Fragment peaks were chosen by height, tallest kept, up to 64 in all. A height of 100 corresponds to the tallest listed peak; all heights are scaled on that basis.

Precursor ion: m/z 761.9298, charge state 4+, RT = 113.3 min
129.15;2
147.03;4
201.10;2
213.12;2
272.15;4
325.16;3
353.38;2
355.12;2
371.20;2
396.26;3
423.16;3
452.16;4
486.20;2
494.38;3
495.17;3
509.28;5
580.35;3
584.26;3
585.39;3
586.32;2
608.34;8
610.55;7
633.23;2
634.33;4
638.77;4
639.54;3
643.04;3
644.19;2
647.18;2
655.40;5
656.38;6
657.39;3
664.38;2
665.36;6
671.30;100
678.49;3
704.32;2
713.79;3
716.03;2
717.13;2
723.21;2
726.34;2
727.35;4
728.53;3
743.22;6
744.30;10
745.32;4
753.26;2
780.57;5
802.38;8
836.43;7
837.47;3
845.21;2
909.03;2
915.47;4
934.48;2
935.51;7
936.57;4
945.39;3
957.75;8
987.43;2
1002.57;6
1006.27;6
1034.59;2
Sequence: VPVQALPMVVPPQEPDKPPANLAATLPVR
Assignment confidence: 98%
Modified residues: none | Mass error: +0.3 ppm | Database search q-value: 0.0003 | Protein: Ankyrin repeat domain-containing protein 17 (Ankrd17, Q99NH0)
Identified fragments: 371.20 = y3, 585.39 = y5, 656.38 = y6, 727.35 = y7, 909.03 = y17++, 671.30 = y19+++, 608.34 = b6, 836.43 = b8, 935.51 = b9, 1034.59 = b10, 657.39 = y6 isotope, 837.47 = b8 isotope

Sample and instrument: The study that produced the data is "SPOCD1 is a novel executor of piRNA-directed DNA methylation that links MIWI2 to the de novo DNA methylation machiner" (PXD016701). Sample origin: Mus musculus. The study asks how the piRNA-guided protein MIWI2 directs de novo DNA methylation of young transposable elements in male foetal germ cells. Anti-HA affinity purifications from foetal testes of mice carrying HA-tagged SPOCD1 were compared with the same purification from wild-type testes to find SPOCD1-associated proteins, with lysates treated with benzonase. Sample details: material: foetal testis; time: embryonic day 16.5; genotype: Spocd1 HA-tagged (Spocd1HA/+); treatment: benzonase; extract: anti-HA immunoprecipitation. Protease used: trypsin. Spectra were acquired by HCD fragmentation; the instrument was Orbitrap Fusion Lumos. Fragments were measured at unit resolution, so match them within 0.5 m/z.